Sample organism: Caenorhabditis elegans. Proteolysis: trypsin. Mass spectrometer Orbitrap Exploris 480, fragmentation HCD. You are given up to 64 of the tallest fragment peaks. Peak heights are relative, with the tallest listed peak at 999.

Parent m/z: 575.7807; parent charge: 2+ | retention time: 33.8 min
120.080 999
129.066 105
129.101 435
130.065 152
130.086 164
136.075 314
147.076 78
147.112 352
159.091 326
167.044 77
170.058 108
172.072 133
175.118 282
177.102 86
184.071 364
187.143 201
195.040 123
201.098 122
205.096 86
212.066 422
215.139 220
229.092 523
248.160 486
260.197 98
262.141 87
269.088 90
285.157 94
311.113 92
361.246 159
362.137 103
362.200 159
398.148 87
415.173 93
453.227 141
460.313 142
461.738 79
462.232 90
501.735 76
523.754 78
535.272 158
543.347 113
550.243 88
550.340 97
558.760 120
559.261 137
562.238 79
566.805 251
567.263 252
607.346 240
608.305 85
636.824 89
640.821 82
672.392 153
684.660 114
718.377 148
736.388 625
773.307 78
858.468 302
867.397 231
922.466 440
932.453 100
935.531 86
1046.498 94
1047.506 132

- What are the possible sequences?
  NNWEM(+15.99)VITK
Confidence: confident
Alternative assignments: none

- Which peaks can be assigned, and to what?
  y1-H2O = 129.101; y1-NH3 = 130.086; y1 = 147.112; imm. W = 159.091; int(IT-CO) = 187.143; a2 = 201.098; b2-NH3 = 212.066; int(IT) = 215.139; b2 = 229.092; y2 = 248.160; y3 = 361.246; b3-NH3 = 398.148; b3 = 415.173; y7-NH3^2 = 453.227; y4 = 460.313; y7^2 = 461.738; y5-CH4SO = 543.347; parent-NH3^2 = 567.263; y5 = 607.346; y6-CH4SO = 672.392; y6-H2O = 718.377; y6 = 736.388; y7-CH4SO = 858.468; y7 = 922.466

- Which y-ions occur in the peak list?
  y1, y2, y3, y4, y5, y6 and y7.

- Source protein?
  MMS19 nucleotide excision repair protein (mms-19, O76384), residues 914 to 922.

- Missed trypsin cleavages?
  None.